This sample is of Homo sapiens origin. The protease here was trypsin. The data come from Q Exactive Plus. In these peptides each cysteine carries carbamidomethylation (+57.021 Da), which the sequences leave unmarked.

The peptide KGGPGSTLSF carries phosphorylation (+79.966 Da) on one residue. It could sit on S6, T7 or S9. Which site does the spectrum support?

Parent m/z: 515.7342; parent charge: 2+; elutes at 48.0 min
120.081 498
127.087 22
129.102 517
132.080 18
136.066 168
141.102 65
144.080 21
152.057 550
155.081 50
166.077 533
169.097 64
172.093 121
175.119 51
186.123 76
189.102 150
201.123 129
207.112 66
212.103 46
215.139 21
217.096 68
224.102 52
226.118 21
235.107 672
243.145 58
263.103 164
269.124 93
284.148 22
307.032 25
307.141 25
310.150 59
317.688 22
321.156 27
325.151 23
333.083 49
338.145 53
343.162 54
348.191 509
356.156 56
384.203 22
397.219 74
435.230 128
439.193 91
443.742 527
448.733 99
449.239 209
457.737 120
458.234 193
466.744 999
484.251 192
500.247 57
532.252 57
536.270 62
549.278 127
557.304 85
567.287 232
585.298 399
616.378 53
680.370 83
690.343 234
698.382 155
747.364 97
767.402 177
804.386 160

Evidence: y(2) at 333.083, b(7) at 585.298 and b(8) at 698.382. Fits S9. Does not fit T7. Placement on S9 fits b(6) at 484.251, b(7) at 585.298 and b(8) at 698.382; placement on S6 does not. Assigned site S9: KGGPGSTLS(ph)F.

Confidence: confident, 99%
Annotation:
| m/z | ion |
|---|---|
| 120.08 | immonium F |
| 127.09 | GP-CO internal |
| 155.08 | GP internal |
| 169.10 | b(2)-NH3 |
| 186.12 | b(2) |
| 212.10 | GGP internal |
| 215.14 | TL internal |
| 226.12 | b(3)-NH3 |
| 235.11 | y(2)-H3PO4 |
| 243.15 | b(3) |
| 269.12 | GGPG internal |
| 284.15 | b(7)-H2O²⁺ |
| 333.08 | y(2) |
| 343.16 | PGST internal |
| 348.19 | y(3)-H3PO4 |
| 384.20 | b(9)-H3PO4²⁺ |
| 397.22 | b(5) |
| 449.24 | y(4)-H3PO4 |
| 466.74 | parent-H3PO4²⁺ |
| 484.25 | b(6) |
| 536.27 | y(5)-H3PO4 |
| 557.30 | a(7) |
| 567.29 | b(7)-H2O |
| 585.30 | b(7) |
| 680.37 | b(8)-H2O |
| 690.34 | y(7)-H3PO4 |
| 698.38 | b(8) |
| 747.36 | y(8)-H3PO4 |
| 767.40 | b(9)-H3PO4 |
| 804.39 | y(9)-H3PO4 |